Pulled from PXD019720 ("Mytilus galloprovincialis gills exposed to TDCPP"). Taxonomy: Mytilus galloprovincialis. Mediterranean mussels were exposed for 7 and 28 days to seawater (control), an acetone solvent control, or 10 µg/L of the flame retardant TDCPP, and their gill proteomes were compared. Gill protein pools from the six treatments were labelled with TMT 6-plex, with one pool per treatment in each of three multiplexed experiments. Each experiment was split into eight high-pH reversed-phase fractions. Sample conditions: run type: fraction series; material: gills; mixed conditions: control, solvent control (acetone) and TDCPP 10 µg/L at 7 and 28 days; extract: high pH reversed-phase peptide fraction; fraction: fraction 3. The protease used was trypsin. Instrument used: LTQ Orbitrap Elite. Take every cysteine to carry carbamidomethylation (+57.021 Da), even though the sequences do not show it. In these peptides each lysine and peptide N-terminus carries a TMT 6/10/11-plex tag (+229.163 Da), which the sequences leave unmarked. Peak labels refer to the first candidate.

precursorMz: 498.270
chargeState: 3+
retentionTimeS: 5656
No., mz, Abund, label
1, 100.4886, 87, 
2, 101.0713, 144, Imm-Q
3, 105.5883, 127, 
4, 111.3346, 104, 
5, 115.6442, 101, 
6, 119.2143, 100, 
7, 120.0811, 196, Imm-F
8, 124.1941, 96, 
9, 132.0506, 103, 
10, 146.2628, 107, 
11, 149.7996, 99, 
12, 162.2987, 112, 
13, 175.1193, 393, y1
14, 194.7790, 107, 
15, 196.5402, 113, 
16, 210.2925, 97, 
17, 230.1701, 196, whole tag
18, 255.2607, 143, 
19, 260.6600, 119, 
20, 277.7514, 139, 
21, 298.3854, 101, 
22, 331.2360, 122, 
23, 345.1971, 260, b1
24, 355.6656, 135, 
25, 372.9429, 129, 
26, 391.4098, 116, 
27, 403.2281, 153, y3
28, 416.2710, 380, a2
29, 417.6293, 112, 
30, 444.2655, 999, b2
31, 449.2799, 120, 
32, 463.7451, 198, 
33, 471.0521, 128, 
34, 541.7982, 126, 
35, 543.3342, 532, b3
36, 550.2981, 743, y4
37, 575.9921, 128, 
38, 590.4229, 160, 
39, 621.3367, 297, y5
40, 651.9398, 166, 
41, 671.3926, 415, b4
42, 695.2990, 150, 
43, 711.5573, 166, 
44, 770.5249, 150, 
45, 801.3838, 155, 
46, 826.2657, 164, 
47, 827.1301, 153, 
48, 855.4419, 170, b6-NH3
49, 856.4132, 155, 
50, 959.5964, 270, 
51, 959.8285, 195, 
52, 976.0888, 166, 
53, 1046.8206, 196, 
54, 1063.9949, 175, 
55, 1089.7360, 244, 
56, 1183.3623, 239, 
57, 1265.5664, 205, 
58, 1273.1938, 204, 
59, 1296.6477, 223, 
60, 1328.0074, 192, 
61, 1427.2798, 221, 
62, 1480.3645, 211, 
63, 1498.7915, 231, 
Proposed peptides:
1. DVVQNSAFVER: confident
Mods: only the fixed ones
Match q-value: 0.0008
Order taken from the database: N5-S6, V9-E10